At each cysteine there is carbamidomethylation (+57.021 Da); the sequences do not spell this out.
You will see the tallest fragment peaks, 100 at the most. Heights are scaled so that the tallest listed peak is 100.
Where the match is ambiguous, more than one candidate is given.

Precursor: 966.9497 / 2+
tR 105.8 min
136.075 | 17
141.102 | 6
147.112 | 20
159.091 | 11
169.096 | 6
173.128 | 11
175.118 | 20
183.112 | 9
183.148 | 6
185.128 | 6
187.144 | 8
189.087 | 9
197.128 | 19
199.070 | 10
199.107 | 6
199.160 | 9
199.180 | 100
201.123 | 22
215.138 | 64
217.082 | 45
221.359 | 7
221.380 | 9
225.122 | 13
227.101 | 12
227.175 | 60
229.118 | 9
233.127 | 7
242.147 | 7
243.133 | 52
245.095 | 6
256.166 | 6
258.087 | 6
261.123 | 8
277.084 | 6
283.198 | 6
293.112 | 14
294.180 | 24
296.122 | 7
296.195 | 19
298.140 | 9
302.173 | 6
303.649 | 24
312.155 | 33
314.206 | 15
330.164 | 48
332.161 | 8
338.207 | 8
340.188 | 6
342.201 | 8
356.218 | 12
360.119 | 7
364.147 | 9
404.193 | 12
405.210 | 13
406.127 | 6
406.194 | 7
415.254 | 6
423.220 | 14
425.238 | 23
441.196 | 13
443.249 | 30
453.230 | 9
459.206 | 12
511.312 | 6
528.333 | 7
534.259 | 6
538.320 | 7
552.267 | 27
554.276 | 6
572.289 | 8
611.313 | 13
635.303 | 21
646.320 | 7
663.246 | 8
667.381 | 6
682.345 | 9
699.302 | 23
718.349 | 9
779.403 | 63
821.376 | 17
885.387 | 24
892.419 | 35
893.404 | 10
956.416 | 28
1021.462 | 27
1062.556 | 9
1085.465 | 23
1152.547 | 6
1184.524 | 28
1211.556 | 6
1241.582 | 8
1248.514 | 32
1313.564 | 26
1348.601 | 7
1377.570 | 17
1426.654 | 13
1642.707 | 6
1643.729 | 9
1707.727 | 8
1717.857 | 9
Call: LLSELEYEAWM[+15.9949]EEFK, 0.99
PTMs: oxidation on M11
Calculated monoisotopic mass: 1931.8863 Da
Intensity explained: 52%
Bond coverage: 13 of 14
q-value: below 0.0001
Species: Homo sapiens
Peak assignments: y1 147.112, y2 294.180, y3 423.220, y4 552.267, y5 699.302, y6 885.387, y7 956.416, y8 1085.465, y9 1248.514, y10 1377.570, b2 227.175, b3 314.206, b4 443.249, y3-H2O 405.210, y3-NH3 406.194, y4-H2O 534.259, y5-CH4SO 635.303, y6-CH4SO 821.376, y7-CH4SO 892.419, y8-CH4SO 1021.462, y9-CH4SO 1184.524, y10-CH4SO 1313.564, y11-CH4SO 1426.654, b3-H2O 296.195, b4-H2O 425.238, b5-H2O 538.320, a2 199.180, a4 415.254, int(LSE-H2O) 312.155, int(LSE) 330.164, int(YEA) 364.147, int(M[+15.9949]EE) 406.127, int(SELE) 459.206, imm(Y) 136.075, imm(W) 159.091

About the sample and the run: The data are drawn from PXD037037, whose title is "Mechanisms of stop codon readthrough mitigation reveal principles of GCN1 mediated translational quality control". The study covers Caenorhabditis elegans and Homo sapiens. The peptides result from digestion with trypsin. Run on Q Exactive HF, fragmented with HCD.